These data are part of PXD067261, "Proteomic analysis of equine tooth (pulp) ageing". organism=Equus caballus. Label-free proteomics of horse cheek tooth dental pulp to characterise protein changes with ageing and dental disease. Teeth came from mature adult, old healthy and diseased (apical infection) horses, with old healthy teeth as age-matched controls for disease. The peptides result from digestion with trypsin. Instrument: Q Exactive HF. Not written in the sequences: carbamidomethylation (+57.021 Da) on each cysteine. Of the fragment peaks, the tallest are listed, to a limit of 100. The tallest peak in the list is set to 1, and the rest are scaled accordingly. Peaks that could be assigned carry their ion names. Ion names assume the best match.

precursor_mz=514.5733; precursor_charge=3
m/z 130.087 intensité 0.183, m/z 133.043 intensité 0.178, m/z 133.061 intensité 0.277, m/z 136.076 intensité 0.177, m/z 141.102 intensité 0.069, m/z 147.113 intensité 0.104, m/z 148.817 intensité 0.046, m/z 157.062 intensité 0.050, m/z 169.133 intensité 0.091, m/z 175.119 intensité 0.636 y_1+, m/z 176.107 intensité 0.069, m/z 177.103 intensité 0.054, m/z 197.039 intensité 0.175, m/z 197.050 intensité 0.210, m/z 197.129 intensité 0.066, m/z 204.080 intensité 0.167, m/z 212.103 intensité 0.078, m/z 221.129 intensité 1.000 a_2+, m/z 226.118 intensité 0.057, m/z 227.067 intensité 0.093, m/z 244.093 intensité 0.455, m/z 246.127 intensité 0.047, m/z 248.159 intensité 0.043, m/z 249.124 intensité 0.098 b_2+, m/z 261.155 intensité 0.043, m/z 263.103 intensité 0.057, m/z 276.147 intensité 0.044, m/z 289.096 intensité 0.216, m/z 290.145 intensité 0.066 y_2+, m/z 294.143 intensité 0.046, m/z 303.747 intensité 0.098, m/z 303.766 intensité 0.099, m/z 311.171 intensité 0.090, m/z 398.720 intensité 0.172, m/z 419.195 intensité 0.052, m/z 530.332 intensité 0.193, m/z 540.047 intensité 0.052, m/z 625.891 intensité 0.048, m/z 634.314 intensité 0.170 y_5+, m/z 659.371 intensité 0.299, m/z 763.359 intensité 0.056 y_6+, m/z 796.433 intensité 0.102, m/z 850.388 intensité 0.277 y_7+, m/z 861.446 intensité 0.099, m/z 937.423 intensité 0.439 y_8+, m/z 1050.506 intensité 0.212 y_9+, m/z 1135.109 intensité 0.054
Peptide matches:
- TFDQLSSEESKDR (0.99)
Modifications: none; Elemental formula: C63H100N18O27; Theoretical neutral mass: 1540.7005 Da; Error: -1.6 ppm; Matched intensity: 40%; Cleavages seen: 8 of 12; Protein: Reticulocalbin-1 (RCN1, A0A5F5PIC6); Protein's organism: Equus caballus; Residues the ladder does not order: T1-F2, D3-Q4, E9-K11